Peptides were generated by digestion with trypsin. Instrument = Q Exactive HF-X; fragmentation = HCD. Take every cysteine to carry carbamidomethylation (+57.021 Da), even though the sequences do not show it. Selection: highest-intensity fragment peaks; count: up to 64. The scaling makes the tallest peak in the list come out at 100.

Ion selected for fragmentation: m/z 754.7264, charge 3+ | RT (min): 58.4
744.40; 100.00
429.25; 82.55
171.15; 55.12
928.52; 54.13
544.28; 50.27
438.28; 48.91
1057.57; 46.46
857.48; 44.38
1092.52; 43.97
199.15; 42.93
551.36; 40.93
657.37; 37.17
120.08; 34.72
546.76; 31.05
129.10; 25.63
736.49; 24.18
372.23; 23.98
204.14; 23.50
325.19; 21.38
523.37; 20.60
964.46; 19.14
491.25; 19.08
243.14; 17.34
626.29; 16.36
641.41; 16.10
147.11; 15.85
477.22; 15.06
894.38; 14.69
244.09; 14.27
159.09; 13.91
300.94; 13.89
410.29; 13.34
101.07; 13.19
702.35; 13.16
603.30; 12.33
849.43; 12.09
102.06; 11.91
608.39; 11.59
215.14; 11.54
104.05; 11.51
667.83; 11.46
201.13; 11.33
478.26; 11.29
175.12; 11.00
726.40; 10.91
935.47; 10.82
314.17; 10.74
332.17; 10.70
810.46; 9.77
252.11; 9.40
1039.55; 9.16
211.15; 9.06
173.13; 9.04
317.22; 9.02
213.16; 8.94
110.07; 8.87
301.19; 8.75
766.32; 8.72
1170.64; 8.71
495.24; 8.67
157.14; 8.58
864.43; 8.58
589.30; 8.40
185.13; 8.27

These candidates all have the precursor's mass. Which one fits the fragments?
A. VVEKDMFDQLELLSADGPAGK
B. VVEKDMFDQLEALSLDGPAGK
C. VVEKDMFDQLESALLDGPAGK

B

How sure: 99%
Peak identities: 101.07: Imm-Q, 102.06: Imm-E, 104.05: Imm-M, 120.08: Imm-F, 129.10: y1-H2O+, 147.11: y1+, 157.14: internal AL-CO, 171.15: a2+, 173.13: internal LS-CO, 185.13: internal AL, 199.15: b2+, 201.13: internal LS, 204.14: y2+, 215.14: internal LE-CO, 243.14: internal LE, 244.09: internal DQ, 314.17: internal LEA, 372.23: y4+, 429.25: y5+, 438.28: b4-H2O+, 544.28: y6+, 546.76: b9++, 603.30: b10++, 657.37: y7+, 667.83: b11++, 702.35: b6+, 744.40: y8+, 849.43: b7+, 857.48: y9+, 928.52: y10+, 964.46: b8+, 1039.55: y11-H2O+, 1057.57: y11+, 1092.52: b9+, 1170.64: y12+